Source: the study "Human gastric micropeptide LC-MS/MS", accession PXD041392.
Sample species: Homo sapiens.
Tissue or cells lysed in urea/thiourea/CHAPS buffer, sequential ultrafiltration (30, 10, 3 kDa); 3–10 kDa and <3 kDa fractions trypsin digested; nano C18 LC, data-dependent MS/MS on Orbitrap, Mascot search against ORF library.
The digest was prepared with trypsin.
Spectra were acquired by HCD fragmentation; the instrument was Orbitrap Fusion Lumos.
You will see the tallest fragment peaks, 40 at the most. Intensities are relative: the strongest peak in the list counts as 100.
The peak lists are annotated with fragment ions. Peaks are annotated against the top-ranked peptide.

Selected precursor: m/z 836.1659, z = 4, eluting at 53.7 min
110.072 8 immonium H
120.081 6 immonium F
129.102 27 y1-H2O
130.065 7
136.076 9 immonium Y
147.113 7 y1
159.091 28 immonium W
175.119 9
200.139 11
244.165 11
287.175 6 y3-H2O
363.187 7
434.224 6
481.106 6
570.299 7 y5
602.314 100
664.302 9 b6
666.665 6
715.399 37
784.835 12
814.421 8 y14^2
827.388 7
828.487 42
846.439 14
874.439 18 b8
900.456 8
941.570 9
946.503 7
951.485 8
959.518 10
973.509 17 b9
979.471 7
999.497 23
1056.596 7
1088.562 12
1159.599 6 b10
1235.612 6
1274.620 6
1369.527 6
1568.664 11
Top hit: [Delta:H(2)C(2)]-VDHQTGPIVWGEPGTNGQHAFYQLIHQGTK
Confidence: doubtful
Precursor neutral mass: 3340.634 Da